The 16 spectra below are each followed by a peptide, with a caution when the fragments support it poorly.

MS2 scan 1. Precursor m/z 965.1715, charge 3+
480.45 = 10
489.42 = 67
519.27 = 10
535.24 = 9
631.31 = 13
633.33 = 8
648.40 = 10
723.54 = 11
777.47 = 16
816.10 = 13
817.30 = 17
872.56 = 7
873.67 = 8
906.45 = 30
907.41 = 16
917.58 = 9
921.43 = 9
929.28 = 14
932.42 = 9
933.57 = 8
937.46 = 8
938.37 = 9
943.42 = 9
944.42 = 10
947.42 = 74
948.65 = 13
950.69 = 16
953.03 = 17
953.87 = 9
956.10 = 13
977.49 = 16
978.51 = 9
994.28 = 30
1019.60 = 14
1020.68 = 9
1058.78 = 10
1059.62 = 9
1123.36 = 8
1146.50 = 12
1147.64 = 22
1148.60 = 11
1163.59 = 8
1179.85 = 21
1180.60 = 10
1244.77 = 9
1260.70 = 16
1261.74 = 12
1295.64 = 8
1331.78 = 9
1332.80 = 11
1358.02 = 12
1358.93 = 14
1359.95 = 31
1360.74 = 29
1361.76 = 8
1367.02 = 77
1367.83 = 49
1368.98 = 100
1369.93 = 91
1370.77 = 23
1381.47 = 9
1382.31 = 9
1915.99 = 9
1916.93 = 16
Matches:
1. [TMTpro]-TELEELQINAQGVADESLESTRR isolated at M+1 (prob. 0.98)
Calculated mass: 2891.4797 Da
Bonds covered: 12 of 22
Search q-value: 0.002
Residues the ladder does not order: T1-E2, L3-E4, N9-A10, Q11-G12, A14-D15, E16-E19, S20-R22
Identified fragments:
* 489.42 = y8^2
* 1359.95 = b22^2
* 906.45 = b5
* 994.28 = y18^2
* 1147.64 = b7
* 1179.85 = y21^2
* 817.30 = y15^2
* 977.49 = y8
* 777.47 = b4
* 907.41 = b5 isotope
* 1260.70 = b8
* 1019.60 = b6
* 816.10 = b12^2
* 1261.74 = b8 isotope
* 1146.50 = y10-NH3
* 1148.60 = b7 isotope
* 723.54 = b10^2
* 648.40 = y5 or b3
* 519.27 = y4
* 1058.78 = y19^2
* 1020.68 = b6 isotope
* 1915.99 = b15
* 535.24 = b2
* 978.51 = y8 isotope
* 1123.36 = y20^2 or b18^2
* 1163.59 = y10
* 937.46 = y17^2
* 873.67 = y16^2

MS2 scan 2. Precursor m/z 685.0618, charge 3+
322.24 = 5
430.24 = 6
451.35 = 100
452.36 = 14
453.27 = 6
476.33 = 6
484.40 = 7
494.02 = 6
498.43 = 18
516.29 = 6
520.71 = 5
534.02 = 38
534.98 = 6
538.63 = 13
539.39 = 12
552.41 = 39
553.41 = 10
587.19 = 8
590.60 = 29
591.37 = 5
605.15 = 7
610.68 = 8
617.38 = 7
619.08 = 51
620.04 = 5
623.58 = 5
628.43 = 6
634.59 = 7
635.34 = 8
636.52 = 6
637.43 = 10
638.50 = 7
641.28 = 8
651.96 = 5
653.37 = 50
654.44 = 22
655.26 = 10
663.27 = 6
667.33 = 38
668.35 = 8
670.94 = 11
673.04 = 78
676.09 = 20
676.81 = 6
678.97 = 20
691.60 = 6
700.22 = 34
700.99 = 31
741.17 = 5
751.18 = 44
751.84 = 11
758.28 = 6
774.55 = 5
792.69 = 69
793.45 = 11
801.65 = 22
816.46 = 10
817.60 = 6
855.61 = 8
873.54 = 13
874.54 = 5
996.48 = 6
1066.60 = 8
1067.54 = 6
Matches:
1. [TMTpro]-LTTNNFALGYTTK[TMTpro] isolated at M+1 (prob. 0.95)
Calculated mass: 2051.1548 Da
Bonds covered: 7 of 12
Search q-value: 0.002
Residues the ladder does not order: L1-F6
Identified fragments:
* 451.35 = y1
* 792.69 = b12-H2O^2
* 619.08 = b9^2
* 653.37 = y3
* 751.18 = b11^2
* 552.41 = y2
* 534.02 = b7^2
* 700.22 = b10^2
* 590.60 = b8^2
* 654.44 = y3 isotope
* 801.65 = b12^2
* 678.97 = parent-H2O^3
* 498.43 = b6^2
* 452.36 = y1 isotope
* 873.54 = y5
* 816.46 = y4
* 553.41 = y2 isotope
* 1066.60 = b7
* 855.61 = y5-H2O
* 817.60 = y4 isotope
* 1067.54 = b7 isotope
* 494.02 = y6^2
* 874.54 = y5 isotope

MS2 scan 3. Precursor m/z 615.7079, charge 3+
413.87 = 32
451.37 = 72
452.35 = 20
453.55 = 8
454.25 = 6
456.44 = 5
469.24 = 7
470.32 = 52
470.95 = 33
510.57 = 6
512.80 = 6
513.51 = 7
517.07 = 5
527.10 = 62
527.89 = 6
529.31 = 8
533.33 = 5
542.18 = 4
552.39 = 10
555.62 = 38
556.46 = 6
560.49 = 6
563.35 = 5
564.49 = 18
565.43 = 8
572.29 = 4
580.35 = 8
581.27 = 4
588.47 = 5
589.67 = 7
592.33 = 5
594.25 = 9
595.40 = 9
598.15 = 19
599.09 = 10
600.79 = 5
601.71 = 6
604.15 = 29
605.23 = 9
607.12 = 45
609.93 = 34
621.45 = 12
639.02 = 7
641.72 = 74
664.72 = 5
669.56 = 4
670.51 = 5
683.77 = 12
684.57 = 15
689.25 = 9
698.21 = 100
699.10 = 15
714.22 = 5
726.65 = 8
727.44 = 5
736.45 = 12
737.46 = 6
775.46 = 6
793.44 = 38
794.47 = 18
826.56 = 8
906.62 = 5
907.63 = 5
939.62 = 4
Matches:
1. [TMTpro]-GHDIVLIGN[Deamidated]GLK[TMTpro] (prob. 0.98)
Calculated mass: 1844.1017 Da
Bonds covered: 7 of 11
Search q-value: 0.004
Residues the ladder does not order: G1-V5
Identified fragments:
* 698.21 = b11^2
* 641.72 = b10^2
* 451.37 = y1
* 527.10 = b7^2
* 470.32 = b6^2
* 555.62 = b8^2
* 793.44 = y5
* 609.93 = parent-H2O^3
* 413.87 = b5^2
* 452.35 = y1 isotope
* 564.49 = y2
* 794.47 = y5 isotope
* 621.45 = y3
* 736.45 = y4
* 826.56 = b5
* 565.43 = y2 isotope
* 737.46 = y4 isotope
* 775.46 = y5-H2O
* 906.62 = y6
* 939.62 = b6

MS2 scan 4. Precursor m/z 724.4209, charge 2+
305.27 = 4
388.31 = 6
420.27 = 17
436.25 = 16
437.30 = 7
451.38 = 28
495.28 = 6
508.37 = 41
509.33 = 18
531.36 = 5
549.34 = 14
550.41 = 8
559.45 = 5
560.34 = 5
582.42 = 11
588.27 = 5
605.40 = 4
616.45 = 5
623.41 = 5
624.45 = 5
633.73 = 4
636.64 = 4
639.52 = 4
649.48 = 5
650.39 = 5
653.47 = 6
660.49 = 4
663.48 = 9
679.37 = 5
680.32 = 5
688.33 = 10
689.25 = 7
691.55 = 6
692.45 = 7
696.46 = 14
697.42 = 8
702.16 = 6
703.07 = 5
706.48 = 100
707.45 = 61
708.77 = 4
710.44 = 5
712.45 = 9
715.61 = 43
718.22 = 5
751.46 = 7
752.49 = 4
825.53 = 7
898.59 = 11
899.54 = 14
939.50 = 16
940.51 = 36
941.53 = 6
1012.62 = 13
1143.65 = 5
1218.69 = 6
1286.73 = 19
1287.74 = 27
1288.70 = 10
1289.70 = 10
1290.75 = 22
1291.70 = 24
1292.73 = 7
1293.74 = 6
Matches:
1. [TMTpro]-MIFQDGK[TMTpro] isolated at M+1 (prob. 0.75)
2. [TMTpro]-MIFQ[Deamidated]DGK[TMTpro] (prob. 0.25)
Identified fragments, assuming the first:
* 508.37 = y2
* 451.38 = y1
* 509.33 = y2 isotope
* 939.50 = b5
* 436.25 = b1
* 696.46 = b3
* 549.34 = b2
* 898.59 = y5
* 697.42 = b3 isotope
* 751.46 = y4
* 623.41 = y3
* 679.37 = b3-NH3
* 531.36 = b2-H2O
* 605.40 = y3-H2O

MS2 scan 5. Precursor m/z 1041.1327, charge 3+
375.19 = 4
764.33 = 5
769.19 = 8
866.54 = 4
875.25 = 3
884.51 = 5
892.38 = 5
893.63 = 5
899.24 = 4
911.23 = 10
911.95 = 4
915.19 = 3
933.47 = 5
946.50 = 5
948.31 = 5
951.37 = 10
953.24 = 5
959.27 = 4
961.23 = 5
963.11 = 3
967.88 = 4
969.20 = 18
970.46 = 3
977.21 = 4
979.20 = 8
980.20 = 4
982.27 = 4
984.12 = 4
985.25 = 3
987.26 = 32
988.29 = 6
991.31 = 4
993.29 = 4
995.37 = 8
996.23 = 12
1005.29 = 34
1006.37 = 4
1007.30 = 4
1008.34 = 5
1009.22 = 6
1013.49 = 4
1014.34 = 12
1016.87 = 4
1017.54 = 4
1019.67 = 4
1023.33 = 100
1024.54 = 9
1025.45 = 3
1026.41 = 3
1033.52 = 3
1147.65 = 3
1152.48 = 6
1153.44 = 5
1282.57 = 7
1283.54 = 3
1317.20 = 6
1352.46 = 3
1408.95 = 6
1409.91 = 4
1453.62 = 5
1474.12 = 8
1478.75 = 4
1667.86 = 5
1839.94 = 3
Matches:
1. [TMTpro]-IAADEDIDDTDGMTAEEMQEM[Oxidation]LAER isolated at M+2 (prob. 0.90)
Calculated mass: 3118.3589 Da
Bonds covered: 9 of 24
Residues the ladder does not order: I1-D8, D9-D11, G12-M13, A15-E16, E20-L22, A23-R25
Identified fragments:
* 1023.33 = y8
* 1005.29 = y8-H2O
* 987.26 = y17^2
* 1014.34 = b7-H2O
* 911.23 = b15-H2O^2
* 1152.48 = y9
* 884.51 = b14^2
* 892.38 = y7
* 1153.44 = y9 isotope
* 764.33 = y6
* 1453.62 = y12
* 375.19 = y3
* 1478.75 = b11
* 1352.46 = y11
* 1147.65 = b8

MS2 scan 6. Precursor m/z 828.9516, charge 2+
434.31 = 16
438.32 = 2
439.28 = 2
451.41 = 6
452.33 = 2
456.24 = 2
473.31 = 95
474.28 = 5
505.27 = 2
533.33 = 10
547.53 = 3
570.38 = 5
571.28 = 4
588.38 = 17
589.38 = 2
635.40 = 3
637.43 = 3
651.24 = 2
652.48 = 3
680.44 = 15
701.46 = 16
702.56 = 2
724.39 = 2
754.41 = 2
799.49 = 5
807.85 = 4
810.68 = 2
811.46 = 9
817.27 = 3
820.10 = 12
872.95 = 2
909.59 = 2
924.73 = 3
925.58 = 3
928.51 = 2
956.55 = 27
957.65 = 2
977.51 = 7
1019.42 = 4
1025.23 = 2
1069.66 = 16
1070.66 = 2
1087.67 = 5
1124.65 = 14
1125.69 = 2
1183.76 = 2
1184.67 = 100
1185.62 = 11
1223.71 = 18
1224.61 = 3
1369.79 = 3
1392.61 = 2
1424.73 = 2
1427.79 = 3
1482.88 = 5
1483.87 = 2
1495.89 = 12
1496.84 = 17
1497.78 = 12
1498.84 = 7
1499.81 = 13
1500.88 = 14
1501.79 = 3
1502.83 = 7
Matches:
1. [TMTpro]-EVFFELN[Deamidated]GQLR (prob. 0.95)
Calculated mass: 1655.8844 Da
Bonds covered: 8 of 10
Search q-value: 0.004
Residues the ladder does not order: F4-E5, G8-Q9
Identified fragments:
* 1184.67 = b7
* 473.31 = y4
* 956.55 = b5
* 1223.71 = y10
* 588.38 = y5
* 701.46 = y6
* 1069.66 = b6
* 434.31 = b1
* 680.44 = b3
* 1124.65 = y9
* 820.10 = parent-H2O^2
* 1185.62 = b7 isotope
* 533.33 = b2
* 977.51 = y8
* 1482.88 = b10
* 570.38 = y5-H2O
* 799.49 = a4
* 474.28 = y4 isotope
* 1369.79 = b9
* 652.48 = a3
* 589.38 = y5 isotope
* 1125.69 = y9 isotope
* 1070.66 = b6 isotope
* 505.27 = a2
* 957.65 = b5 isotope
* 702.56 = y6 isotope
* 1483.87 = b10 isotope

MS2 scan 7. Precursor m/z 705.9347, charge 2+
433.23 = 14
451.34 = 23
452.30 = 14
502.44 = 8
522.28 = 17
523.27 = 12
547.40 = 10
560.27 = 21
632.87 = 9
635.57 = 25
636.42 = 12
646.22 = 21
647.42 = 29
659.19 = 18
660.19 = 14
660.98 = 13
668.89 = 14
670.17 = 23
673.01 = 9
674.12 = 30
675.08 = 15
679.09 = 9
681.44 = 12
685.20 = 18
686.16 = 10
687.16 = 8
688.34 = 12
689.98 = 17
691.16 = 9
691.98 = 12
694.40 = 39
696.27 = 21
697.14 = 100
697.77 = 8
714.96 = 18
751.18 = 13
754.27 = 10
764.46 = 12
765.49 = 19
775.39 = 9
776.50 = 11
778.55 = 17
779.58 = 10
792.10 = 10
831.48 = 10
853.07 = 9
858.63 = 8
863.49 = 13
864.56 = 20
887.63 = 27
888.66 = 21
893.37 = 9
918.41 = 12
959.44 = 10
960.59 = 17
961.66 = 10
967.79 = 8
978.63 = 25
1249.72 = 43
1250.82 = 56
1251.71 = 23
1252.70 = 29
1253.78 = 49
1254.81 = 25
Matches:
1. [TMTpro]-QNVELAK[TMTpro] isolated at M+1 (prob. 0.99)
Calculated mass: 1408.8535 Da
Bonds covered: 6 of 6
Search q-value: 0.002
Residues the ladder does not order: none
Identified fragments:
* 635.57 = y3
* 451.34 = y1
* 646.22 = b3
* 522.28 = y2
* 960.59 = y6-NH3
* 433.23 = b1
* 863.49 = y5
* 764.46 = y4
* 636.42 = y3 isotope
* 961.66 = y6-NH3 isotope
* 547.40 = b2
* 959.44 = b6
* 775.39 = b4

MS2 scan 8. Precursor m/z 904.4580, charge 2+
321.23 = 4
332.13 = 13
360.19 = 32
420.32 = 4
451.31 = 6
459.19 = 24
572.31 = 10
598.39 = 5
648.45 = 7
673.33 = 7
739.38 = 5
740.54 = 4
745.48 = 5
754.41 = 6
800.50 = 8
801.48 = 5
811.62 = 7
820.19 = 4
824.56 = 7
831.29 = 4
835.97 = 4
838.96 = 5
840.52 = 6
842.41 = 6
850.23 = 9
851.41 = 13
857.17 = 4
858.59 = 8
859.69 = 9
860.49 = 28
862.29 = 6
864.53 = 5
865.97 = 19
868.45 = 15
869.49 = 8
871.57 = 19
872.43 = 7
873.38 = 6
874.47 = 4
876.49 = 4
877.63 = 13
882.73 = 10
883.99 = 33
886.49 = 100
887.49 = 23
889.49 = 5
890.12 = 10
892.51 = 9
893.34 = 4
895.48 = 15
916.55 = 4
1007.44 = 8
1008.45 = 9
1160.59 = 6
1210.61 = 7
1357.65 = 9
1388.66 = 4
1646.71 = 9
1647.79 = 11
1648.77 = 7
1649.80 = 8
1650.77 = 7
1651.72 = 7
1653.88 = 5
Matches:
1. [TMTpro]-DLDEDDMAFK[TMTpro] isolated at M+1 (prob. 0.80)
2. [TMTpro]-DGPMTMAMAM[Oxidation]K[TMTpro] (prob. 0.05)
3. another sequence or form (prob. 0.15)
Identified fragments, assuming the first:
* 892.51 = b5
* 1007.44 = b6
* 800.50 = y4
* 648.45 = b3
* 451.31 = y1
* 801.48 = y4 isotope
* 598.39 = y2
* 864.53 = a5
* 420.32 = b1
* 893.34 = b5 isotope

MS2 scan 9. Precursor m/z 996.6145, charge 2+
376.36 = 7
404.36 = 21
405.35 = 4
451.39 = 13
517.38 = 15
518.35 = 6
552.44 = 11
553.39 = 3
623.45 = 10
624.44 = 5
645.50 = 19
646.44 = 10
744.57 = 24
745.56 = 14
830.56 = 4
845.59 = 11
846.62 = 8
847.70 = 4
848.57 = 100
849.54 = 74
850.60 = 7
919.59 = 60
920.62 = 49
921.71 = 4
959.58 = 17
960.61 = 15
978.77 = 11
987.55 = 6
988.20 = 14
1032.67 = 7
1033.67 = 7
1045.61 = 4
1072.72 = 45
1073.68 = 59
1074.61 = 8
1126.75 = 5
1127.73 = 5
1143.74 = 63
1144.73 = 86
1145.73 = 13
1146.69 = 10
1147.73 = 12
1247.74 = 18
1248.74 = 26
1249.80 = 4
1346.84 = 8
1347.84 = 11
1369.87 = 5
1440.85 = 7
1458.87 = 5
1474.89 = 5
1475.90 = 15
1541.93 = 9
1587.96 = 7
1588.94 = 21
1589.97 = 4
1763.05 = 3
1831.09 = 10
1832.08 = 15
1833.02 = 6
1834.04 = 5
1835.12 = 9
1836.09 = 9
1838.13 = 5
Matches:
1. [TMTpro]-VIQVTN[Deamidated]IAPQATK[TMTpro] (prob. 0.65)
2. [TMTpro]-VIQ[Deamidated]VTNIAPQATK[TMTpro] (prob. 0.20)
3. another sequence or form (prob. 0.15)
Identified fragments, assuming the first:
* 848.57 = y5
* 1144.73 = b8
* 919.59 = y6
* 1073.68 = b7
* 1248.74 = y9
* 744.57 = b4
* 1588.94 = y12
* 404.36 = b1
* 645.50 = b3
* 517.38 = b2
* 1475.90 = y11
* 745.56 = b4 isotope
* 1145.73 = b8 isotope
* 451.39 = y1
* 1147.73 = y8
* 1347.84 = y10
* 845.59 = b5
* 552.44 = y2
* 623.45 = y3
* 646.44 = b3 isotope
* 1541.93 = b12
* 1074.61 = b7 isotope
* 846.62 = b5 isotope
* 376.36 = a1
* 1440.85 = b11
* 1032.67 = y7
* 518.35 = b2 isotope
* 624.44 = y3 isotope
* 1126.75 = b8-H2O
* 1458.87 = y11-NH3
* 1369.87 = b10
* 405.35 = b1 isotope
* 1249.80 = y9 isotope
* 1589.97 = y12 isotope
* 830.56 = y5-H2O
* 553.39 = y2 isotope

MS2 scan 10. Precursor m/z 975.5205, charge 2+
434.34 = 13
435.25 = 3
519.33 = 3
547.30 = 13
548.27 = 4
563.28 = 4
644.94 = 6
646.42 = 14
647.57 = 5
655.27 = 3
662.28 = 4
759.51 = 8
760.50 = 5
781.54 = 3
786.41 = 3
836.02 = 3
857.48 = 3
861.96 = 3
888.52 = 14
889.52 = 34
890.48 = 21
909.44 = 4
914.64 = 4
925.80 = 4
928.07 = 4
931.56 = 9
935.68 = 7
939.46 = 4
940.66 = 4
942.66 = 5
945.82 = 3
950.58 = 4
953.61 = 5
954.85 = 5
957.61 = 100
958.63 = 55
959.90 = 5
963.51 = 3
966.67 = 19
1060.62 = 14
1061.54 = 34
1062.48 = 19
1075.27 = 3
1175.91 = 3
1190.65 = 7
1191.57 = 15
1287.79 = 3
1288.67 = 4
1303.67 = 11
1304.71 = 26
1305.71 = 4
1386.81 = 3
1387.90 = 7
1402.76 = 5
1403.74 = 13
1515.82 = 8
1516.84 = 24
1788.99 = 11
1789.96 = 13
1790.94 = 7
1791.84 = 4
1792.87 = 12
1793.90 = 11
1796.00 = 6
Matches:
1. [TMTpro]-ELVLEGDNLVEMQR isolated at M+1 (prob. 0.75)
2. [TMTpro]-ELVLEGDN[Deamidated]LVEMQR (prob. 0.25)
Identified fragments, assuming the first:
* 889.52 = y7
* 1061.54 = y9
* 890.48 = y7 isotope
* 1062.48 = y9 isotope
* 888.52 = b5
* 646.42 = b3
* 1060.62 = b7
* 434.34 = b1 or y3
* 547.30 = b2
* 1303.67 = y11
* 759.51 = b4
* 1190.65 = y10
* 647.57 = b3 isotope
* 1402.76 = y12
* 563.28 = y4
* 548.27 = b2 isotope
* 662.28 = y5
* 1386.81 = b10
* 1287.79 = b9
* 519.33 = a2

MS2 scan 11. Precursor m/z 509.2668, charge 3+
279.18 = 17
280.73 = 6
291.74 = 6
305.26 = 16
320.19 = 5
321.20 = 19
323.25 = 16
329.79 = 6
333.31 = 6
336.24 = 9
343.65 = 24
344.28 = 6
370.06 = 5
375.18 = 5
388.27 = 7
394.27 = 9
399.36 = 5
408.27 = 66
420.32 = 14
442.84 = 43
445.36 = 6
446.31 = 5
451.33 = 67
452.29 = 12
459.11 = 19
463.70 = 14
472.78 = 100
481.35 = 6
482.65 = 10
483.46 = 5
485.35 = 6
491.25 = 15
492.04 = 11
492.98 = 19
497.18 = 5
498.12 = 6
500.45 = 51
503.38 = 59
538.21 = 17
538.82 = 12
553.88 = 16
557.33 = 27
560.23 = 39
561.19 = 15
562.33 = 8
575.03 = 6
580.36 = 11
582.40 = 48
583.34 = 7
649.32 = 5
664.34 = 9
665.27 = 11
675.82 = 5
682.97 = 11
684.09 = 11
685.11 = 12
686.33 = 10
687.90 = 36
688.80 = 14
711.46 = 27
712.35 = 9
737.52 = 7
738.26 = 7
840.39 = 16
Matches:
1. [TMTpro]-N[Deamidated]HEEEMK[TMTpro] (prob. 0.99)
Calculated mass: 1524.7739 Da
Bonds covered: 6 of 6
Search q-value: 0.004
Residues the ladder does not order: none
Identified fragments:
* 472.78 = b5^2
* 451.33 = y1
* 408.27 = b4^2
* 503.38 = parent-H2O^3
* 582.40 = y2
* 557.33 = b2
* 711.46 = y3
* 279.18 = b2^2
* 538.21 = b6^2
* 553.88 = y6^2
* 840.39 = y4
* 463.70 = b5-H2O^2
* 420.32 = b1
* 452.29 = y1 isotope
* 712.35 = y3 isotope
* 583.34 = y2 isotope
* 291.74 = y2^2
* 485.35 = y5^2

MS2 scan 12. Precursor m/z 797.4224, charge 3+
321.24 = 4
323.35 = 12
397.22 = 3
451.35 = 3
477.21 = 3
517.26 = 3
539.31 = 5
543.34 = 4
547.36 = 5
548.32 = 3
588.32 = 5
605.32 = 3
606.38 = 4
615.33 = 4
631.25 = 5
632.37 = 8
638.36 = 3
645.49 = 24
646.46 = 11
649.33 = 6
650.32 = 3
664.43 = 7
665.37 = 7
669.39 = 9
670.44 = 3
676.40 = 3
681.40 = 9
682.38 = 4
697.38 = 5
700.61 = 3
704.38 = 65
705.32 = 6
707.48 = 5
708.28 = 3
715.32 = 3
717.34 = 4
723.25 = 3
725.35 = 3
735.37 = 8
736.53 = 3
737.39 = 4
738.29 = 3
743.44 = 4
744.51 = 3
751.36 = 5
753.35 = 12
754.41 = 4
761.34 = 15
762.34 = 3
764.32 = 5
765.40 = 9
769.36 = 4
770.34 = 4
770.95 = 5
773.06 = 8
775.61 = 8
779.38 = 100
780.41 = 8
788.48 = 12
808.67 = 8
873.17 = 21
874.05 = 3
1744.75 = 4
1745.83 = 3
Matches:
1. [TMTpro]-ELPAEAN[Deamidated]GGAEEAAEPPK[TMTpro] isolated at M+1 (prob. 0.45)
2. another sequence or form (prob. 0.55)
Identified fragments:
* 645.49 = y3
* 873.17 = b15^2
* 323.35 = y3^2
* 646.46 = y3 isotope
* 773.06 = b13^2
* 808.67 = b14^2
* 697.38 = b4-H2O
* 547.36 = b2
* 737.39 = b12^2
* 1744.75 = b15
* 451.35 = y1
* 715.32 = b4

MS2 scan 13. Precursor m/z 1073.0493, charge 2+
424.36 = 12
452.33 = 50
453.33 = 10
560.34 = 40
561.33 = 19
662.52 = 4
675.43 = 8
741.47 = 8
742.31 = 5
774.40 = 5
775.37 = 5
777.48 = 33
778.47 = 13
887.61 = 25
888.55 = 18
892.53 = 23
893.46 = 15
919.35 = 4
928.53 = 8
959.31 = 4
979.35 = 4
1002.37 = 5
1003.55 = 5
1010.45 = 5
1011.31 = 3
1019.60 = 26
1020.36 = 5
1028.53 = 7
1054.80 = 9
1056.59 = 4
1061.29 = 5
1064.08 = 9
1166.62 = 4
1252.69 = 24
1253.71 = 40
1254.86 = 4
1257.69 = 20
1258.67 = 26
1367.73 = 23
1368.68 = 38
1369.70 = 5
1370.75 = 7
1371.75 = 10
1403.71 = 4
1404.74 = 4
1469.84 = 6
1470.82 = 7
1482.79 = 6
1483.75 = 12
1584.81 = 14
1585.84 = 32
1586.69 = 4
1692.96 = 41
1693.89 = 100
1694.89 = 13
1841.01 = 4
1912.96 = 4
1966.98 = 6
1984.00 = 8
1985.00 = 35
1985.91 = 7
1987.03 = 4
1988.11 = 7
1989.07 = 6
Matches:
1. [TMTpro]-FPIDDSYDIVDSAGVAR isolated at M+1 (prob. 0.99)
Calculated mass: 2143.0758 Da
Bonds covered: 8 of 16
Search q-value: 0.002
Residues the ladder does not order: P2-I3, S6-D8, S12-R17
Identified fragments:
* 452.33 = b1
* 1692.96 = y16
* 560.34 = y6
* 777.48 = b4
* 887.61 = y9
* 1252.69 = y12
* 892.53 = b5
* 1367.73 = y13
* 1257.69 = b8
* 561.33 = y6 isotope
* 888.55 = y9 isotope
* 893.46 = b5 isotope
* 1584.81 = b11
* 778.47 = b4 isotope
* 424.36 = a1
* 453.33 = b1 isotope
* 675.43 = y7
* 1370.75 = b9
* 1482.79 = y14
* 1469.84 = b10
* 774.40 = y8
* 662.52 = b3

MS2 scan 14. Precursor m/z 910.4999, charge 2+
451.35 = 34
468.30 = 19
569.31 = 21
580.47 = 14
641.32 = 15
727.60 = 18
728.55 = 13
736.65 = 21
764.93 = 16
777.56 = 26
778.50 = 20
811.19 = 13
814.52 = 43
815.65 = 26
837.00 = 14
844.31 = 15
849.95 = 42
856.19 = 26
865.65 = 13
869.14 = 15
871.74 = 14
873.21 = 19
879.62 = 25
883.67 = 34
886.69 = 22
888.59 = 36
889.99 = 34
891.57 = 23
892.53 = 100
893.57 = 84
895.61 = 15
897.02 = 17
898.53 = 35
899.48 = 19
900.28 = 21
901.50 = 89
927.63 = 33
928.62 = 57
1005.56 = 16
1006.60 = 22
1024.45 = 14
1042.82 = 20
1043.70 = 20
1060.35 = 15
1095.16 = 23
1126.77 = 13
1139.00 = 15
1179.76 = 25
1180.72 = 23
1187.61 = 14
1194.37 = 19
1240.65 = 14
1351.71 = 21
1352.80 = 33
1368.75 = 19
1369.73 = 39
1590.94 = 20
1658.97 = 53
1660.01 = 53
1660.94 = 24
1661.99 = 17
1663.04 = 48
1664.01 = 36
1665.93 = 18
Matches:
1. [TMTpro]-YTAHDISFEK[TMTpro] isolated at M+1 (prob. 0.99)
Calculated mass: 1817.9809 Da
Bonds covered: 9 of 9
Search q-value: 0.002
Residues the ladder does not order: none
Identified fragments:
* 892.53 = b5
* 814.52 = y4
* 451.35 = y1
* 927.63 = y5
* 777.56 = b4
* 815.65 = y4 isotope
* 1179.76 = y7
* 1180.72 = y7 isotope
* 1351.71 = y9
* 569.31 = b2
* 468.30 = b1
* 1368.75 = b9
* 727.60 = y3
* 1005.56 = b6
* 580.47 = y2

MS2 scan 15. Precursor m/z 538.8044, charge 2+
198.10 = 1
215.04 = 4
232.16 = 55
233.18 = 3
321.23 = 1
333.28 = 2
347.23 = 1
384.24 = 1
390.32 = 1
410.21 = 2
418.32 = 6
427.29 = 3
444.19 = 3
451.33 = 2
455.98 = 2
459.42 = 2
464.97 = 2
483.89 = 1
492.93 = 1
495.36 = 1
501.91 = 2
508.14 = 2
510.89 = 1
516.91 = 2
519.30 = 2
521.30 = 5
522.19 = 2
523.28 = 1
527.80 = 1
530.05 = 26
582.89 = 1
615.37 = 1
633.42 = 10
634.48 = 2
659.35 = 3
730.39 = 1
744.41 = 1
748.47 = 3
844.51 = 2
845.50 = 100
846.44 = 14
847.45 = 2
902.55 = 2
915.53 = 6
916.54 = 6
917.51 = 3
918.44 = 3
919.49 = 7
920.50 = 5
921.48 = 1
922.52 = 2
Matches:
1. [TMTpro]-LTNPN[Deamidated]GR (prob. 0.99)
Calculated mass: 1075.5947 Da
Bonds covered: 4 of 6
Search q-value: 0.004
Residues the ladder does not order: P4-N5, G6-R7
Identified fragments:
* 845.50 = b5
* 232.16 = y2
* 530.05 = parent-H2O^2
* 846.44 = b5 isotope
* 633.42 = b3
* 418.32 = b1
* 215.04 = y2-NH3
* 444.19 = y4
* 427.29 = y4-NH3
* 659.35 = y6
* 519.30 = b2
* 634.48 = b3 isotope

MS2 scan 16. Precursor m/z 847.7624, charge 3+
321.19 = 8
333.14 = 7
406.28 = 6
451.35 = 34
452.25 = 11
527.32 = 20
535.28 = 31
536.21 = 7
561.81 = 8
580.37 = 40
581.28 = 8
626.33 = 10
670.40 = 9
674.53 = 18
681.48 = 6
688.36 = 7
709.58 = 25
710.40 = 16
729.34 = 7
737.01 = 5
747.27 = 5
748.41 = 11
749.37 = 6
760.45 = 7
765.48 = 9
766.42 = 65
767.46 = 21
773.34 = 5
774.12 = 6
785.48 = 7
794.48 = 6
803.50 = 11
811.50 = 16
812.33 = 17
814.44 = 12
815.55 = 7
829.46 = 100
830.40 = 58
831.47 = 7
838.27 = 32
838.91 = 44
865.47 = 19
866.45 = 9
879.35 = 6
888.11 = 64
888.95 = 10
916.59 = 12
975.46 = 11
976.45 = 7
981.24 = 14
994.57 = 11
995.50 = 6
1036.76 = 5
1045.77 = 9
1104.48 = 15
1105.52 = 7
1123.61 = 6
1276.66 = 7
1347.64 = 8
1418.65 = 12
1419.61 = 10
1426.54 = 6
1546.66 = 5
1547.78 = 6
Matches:
1. [TMTpro]-TEPQSGAEGDAAQEVGEEK[TMTpro] isolated at M+1 (prob. 0.99)
Calculated mass: 2539.2535 Da
Bonds covered: 14 of 18
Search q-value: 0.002
Residues the ladder does not order: P3-Q4, S5-A7, G9-D10
Identified fragments:
* 829.46 = b5-H2O or b14-H2O^2
* 766.42 = y4
* 888.11 = b15^2
* 580.37 = y2
* 451.35 = y1
* 838.27 = b14^2
* 535.28 = b2
* 767.46 = y4 isotope
* 865.47 = y5
* 674.53 = b11^2
* 1104.48 = b8
* 981.24 = b17^2
* 1418.65 = b12
* 916.59 = b16^2
* 975.46 = b7
* 994.57 = y6
* 452.25 = y1 isotope
* 748.41 = y4-H2O
* 1419.61 = b12 isotope
* 866.45 = y5 isotope
* 1045.77 = b18^2
* 1347.64 = b11
* 561.81 = y7^2
* 1276.66 = b10
* 536.21 = b2 isotope
* 760.45 = b4
* 406.28 = b1
* 995.50 = y6 isotope
* 1547.78 = y12-H2O
* 681.48 = y10-H2O^2
* 1546.66 = b13

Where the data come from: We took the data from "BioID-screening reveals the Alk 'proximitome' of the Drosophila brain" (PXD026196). Sample origin: Drosophila melanogaster. Sample details: material: larval brain; extract: streptavidin pull-down of biotinylated proteins. Enzyme: trypsin. Mass spectrometer Orbitrap Fusion Lumos, fragmentation CID. Low-resolution MS/MS; allow 0.5 m/z on fragment masses.